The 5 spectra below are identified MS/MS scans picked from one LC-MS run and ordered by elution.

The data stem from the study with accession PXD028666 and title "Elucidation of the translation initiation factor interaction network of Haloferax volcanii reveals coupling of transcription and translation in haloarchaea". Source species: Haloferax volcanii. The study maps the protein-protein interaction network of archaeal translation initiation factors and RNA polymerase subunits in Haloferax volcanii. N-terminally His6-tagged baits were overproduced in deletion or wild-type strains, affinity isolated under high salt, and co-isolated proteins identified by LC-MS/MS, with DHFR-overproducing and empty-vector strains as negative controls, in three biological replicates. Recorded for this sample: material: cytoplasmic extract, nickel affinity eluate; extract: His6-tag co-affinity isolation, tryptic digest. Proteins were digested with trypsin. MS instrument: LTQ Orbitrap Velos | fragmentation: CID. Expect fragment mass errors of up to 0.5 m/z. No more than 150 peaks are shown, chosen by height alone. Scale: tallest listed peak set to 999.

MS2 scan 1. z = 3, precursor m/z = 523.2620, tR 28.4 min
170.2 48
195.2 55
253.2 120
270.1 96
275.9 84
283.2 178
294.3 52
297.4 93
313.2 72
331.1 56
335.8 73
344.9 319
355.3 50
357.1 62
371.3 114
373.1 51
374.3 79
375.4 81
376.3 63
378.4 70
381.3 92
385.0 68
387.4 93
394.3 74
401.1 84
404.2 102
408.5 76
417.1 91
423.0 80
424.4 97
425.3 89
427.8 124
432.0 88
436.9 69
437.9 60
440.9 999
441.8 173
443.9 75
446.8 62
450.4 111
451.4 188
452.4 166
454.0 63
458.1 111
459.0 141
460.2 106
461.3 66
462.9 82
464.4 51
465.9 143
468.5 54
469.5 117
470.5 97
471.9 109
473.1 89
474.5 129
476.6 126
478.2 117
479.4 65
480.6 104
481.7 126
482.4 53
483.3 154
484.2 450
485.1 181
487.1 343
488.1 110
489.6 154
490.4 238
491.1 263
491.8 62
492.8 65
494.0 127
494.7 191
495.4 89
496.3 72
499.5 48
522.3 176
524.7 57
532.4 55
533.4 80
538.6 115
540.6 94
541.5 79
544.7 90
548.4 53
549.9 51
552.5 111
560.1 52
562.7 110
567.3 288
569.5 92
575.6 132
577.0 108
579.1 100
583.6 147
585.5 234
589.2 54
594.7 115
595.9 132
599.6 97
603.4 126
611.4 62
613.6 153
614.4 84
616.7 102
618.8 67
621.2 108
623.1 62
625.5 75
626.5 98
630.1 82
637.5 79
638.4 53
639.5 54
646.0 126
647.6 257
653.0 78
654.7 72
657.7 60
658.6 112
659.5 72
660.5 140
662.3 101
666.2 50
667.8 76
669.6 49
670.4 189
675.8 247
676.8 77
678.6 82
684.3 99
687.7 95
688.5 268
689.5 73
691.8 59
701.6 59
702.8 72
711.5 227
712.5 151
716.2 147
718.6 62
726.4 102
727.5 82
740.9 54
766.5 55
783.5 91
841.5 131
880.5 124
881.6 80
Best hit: HGKLDHPGDMVYAK, 99%
Precursor error: +1.8 ppm | Measured neutral mass: 1566.764 Da | Order not fixed by the main ion series: H1-G2, K3-H6, M10-V11
Ions assigned:
mz,ion
195.2,b2+
344.9,b6++
381.3,y3+
440.9,y8++
611.4,y5+
675.8,b12++
711.5,b13++
726.4,y6+
783.5,y7+
880.5,y8+
881.6,y8+ iso1

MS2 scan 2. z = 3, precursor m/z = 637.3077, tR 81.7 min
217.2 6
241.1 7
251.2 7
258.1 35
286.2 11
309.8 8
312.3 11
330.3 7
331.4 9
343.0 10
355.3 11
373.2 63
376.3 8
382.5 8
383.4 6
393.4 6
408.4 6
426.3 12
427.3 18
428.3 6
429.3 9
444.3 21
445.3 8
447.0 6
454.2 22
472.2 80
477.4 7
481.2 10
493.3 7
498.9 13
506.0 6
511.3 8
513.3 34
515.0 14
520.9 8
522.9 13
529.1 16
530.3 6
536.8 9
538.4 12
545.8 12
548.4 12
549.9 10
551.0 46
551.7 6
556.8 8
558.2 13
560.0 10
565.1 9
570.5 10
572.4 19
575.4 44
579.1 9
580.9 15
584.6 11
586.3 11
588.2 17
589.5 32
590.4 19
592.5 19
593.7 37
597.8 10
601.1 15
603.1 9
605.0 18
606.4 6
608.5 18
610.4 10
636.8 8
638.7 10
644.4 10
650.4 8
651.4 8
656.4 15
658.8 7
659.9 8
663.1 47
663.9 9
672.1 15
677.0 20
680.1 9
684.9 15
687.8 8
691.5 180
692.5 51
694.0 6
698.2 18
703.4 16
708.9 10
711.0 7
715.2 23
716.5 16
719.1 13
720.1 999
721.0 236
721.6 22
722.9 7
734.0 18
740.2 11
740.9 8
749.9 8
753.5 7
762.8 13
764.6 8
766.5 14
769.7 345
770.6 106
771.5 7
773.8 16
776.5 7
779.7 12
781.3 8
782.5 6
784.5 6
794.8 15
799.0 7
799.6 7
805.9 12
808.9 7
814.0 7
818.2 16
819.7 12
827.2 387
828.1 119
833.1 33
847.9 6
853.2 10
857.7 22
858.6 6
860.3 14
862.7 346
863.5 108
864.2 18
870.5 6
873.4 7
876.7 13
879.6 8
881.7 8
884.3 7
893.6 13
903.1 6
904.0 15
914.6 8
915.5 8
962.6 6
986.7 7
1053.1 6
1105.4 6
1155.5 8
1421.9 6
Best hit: DAADVGGFETGSMVLERR, 90%
Precursor error: +0.7 ppm | Measured neutral mass: 1908.901 Da | Order not fixed by the main ion series: D1-A2, E9-R18
Ions assigned:
mz,ion
258.1,b3+
373.2,b4+
444.3,a5+
454.2,b5-H2O+
472.2,b5+
513.3,y14+++
575.4,y16+++
589.5,y10++
663.1,y11++
691.5,y12++
715.2,b8-H2O+
720.1,y13++
769.7,y14++
827.2,y15++
862.7,y16++

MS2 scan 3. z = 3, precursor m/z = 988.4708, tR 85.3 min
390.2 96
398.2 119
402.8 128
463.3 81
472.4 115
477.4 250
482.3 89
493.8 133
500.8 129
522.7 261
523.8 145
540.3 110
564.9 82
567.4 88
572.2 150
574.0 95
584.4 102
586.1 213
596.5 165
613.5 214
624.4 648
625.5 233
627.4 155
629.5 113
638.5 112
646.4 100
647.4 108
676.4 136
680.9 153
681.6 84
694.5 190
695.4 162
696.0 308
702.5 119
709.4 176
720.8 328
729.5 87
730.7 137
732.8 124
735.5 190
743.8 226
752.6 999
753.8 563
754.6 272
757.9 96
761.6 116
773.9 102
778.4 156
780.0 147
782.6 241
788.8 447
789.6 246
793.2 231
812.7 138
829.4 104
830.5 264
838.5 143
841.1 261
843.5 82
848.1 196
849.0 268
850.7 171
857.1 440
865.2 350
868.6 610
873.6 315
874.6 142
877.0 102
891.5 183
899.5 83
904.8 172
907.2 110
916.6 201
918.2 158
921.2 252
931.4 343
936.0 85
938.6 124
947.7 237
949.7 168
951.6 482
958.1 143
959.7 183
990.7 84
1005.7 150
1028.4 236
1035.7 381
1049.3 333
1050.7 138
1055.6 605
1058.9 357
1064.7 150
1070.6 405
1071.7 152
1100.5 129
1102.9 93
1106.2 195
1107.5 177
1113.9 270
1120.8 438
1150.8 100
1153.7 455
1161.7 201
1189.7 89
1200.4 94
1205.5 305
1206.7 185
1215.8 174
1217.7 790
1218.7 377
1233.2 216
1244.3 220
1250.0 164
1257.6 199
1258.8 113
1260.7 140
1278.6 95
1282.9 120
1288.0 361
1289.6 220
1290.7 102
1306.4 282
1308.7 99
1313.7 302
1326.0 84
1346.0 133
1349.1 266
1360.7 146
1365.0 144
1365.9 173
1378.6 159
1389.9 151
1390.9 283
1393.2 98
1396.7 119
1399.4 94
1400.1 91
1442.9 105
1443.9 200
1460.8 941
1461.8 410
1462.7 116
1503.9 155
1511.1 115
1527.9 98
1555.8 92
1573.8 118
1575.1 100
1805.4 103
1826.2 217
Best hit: SEHKHAVFVLGNALATAM(+15.99)SDDEFSSAGR, 99%
Precursor error: +0.9 ppm | Measured neutral mass: 2962.391 Da | Order not fixed by the main ion series: S1-K4, H5-V9, L10-A13, S19-D20, S25-R28
Ions assigned:
mz,ion
390.2,y4+
477.4,y5+
482.3,b4+
624.4,y6+
625.5,y6+ iso1
696.0,b13++
735.5,y7-H2O+
752.6,b14++
838.5,b16++
865.2,b17-H2O++ or y25-H2O+++
868.6,y8+
947.7,b18++
1035.7,b9+
1070.6,y10+
1071.7,y10+ iso1
1106.2,b21++
1217.7,y11+
1218.7,y11+ iso1
1244.3,b23++
1288.0,b24++
1389.9,y13+
1390.9,b13+
1460.8,y14+
1461.8,y14+ iso1
1503.9,b14+
1573.8,y15+
1575.1,b15+

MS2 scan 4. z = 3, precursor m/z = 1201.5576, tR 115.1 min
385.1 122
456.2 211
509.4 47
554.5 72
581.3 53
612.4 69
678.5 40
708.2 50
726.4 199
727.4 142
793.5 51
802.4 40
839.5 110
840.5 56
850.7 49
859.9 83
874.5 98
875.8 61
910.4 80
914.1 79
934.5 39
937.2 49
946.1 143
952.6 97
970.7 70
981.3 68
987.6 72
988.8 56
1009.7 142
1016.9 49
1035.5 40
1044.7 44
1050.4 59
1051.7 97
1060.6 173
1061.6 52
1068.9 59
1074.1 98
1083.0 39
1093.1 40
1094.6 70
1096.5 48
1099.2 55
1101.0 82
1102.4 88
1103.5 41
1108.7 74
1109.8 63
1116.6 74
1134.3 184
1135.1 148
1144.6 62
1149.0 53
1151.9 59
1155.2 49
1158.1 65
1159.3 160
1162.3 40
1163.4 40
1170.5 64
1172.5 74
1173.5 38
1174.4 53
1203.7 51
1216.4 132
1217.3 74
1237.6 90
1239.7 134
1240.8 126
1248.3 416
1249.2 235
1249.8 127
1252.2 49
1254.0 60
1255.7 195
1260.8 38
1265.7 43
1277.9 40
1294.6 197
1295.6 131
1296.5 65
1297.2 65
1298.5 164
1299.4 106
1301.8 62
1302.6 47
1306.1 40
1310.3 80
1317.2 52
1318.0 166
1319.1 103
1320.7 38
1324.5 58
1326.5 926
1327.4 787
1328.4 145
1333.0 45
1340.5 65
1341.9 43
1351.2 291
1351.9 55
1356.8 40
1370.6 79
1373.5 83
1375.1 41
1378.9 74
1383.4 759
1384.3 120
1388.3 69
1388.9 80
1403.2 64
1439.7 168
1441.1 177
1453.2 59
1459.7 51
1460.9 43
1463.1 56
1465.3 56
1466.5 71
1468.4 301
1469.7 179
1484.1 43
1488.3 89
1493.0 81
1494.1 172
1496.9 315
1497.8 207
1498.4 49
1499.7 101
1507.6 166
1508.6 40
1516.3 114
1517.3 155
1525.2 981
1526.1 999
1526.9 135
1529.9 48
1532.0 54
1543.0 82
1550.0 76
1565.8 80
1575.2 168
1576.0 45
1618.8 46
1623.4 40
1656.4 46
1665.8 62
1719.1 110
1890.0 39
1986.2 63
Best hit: (-17.03)-QASDAVGGGLLGVDLM(+15.99)ETGDDYTVHEVNHTVEFK, 90%
Precursor error: -0.3 ppm | Measured neutral mass: 3601.651 Da | Order not fixed by the main ion series: Q1-D4, D14-L15, E17-Y22, T23-V24, E26-V27, N28-K34
Ions assigned:
mz,ion
385.1,b4+
456.2,b5+
726.4,b9+
839.5,b10+
840.5,b10+ iso1
874.5,y7+
952.6,b11+
1009.7,b12+
1051.7,y18-H2O++
1060.6,y18++
1102.4,y9+
1103.5,y9+ iso1
1108.7,b13+
1109.8,b13+ iso1
1134.3,y19++
1239.7,y10+
1240.8,y10+ iso1
1248.3,y21++
1320.7,y11-H2O+
1326.5,y23++
1439.7,y12+
1525.2,y28++

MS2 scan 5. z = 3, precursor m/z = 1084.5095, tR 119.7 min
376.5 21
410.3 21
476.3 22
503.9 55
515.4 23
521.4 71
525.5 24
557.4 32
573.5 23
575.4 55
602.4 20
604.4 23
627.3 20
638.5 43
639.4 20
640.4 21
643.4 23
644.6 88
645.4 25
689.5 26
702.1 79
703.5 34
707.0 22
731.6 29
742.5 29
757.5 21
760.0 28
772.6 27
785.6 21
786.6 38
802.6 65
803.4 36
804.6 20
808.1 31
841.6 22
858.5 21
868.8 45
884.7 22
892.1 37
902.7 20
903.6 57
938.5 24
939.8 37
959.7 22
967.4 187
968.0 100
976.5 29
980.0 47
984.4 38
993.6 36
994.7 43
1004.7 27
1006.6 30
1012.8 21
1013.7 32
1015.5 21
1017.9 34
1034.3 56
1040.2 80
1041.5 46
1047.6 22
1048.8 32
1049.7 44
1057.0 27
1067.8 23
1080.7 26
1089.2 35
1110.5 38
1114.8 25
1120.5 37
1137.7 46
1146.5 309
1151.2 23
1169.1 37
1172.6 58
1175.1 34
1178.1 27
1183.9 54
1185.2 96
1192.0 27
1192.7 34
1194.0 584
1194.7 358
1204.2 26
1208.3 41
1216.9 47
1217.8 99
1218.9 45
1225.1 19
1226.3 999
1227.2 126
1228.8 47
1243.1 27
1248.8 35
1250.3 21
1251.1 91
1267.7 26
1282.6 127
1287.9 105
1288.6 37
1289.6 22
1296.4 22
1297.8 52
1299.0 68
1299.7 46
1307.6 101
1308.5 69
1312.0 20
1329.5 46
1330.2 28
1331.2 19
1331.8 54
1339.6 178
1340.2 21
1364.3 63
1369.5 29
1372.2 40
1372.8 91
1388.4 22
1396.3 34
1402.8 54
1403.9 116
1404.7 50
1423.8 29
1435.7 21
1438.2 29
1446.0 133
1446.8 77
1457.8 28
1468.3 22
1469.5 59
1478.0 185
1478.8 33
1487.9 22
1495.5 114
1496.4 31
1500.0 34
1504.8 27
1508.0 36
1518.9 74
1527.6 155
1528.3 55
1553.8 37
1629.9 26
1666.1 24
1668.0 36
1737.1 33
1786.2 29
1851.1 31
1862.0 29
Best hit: AKVFENLPNTGM(+15.99)PTAFDDFEEFQRFER, 90%
Precursor error: +1.1 ppm | Measured neutral mass: 3250.507 Da | Order not fixed by the main ion series: A1-F4, L7-M12, P13-D18, F19-R27
Ions assigned:
mz,ion
575.4,b5+
644.6,y9++
967.4,y15++
1282.6,y21++
1287.9,y9+
1339.6,y22++
1403.9,y23++